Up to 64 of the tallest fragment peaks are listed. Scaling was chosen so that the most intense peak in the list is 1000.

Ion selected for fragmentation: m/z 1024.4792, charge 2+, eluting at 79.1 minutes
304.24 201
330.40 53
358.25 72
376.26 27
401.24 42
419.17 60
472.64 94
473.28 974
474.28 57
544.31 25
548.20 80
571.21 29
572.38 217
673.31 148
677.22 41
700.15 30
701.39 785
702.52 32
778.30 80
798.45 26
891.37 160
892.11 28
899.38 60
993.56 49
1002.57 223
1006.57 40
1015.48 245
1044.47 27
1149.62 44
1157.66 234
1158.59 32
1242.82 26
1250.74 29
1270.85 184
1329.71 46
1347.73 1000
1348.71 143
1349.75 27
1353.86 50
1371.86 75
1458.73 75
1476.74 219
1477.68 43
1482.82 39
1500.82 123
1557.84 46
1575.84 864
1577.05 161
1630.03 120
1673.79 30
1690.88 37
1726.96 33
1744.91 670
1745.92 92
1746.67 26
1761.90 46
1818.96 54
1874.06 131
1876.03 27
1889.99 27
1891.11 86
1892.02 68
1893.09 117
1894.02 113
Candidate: [TMT6plex]-GADVEPTEEITEEDER
Estimated confidence: secure, 99%
Alternatives: none
Modifications: a TMT 6/10/11-plex tag on the N-terminus
Monoisotopic mass: 2046.9432 Da
Matched intensity: 86%
Bond coverage: 14 of 15
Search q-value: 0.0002
Residues whose order the peaks leave open: none
Fragment ions:
* 304.24 = y2
* 330.40 = a2
* 358.25 = b2
* 401.24 = y3-18
* 419.17 = y3
* 473.28 = b3
* 474.28 = b3 M+1
* 544.31 = a4
* 548.20 = y4
* 572.38 = b4
* 677.22 = y5
* 701.39 = b5
* 702.52 = b5 M+1
* 778.30 = y6
* 798.45 = b6
* 891.37 = y7
* 1002.57 = y8-18
* 1015.48 = p-18^2
* 1149.62 = y9
* 1157.66 = b9
* 1158.59 = b9 M+1
* 1242.82 = a10
* 1250.74 = y10
* 1270.85 = b10
* 1329.71 = y11-18
* 1347.73 = y11
* 1348.71 = y11 M+1
* 1353.86 = b11-18
* 1371.86 = b11
* 1458.73 = y12-18
* 1476.74 = y12
* 1477.68 = y12 M+1
* 1482.82 = b12-18
* 1500.82 = b12
* 1557.84 = y13-18
* 1575.84 = y13
* 1630.03 = b13
* 1673.79 = y14-17
* 1690.88 = y14
* 1726.96 = b14-18
* 1744.91 = b14
* 1745.92 = b14 M+1
* 1761.90 = y15
* 1874.06 = b15

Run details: Origin (species): Paratrimastix pyriformis. Conditions of this sample: material: cells; tmt channels: differential centrifugation subcellular fractions (LOPIT). Cleavage enzyme: trypsin. The instrument was Orbitrap Fusion, and the fragmentation method was CID. The fragment scans are low resolution (about ±0.5 m/z).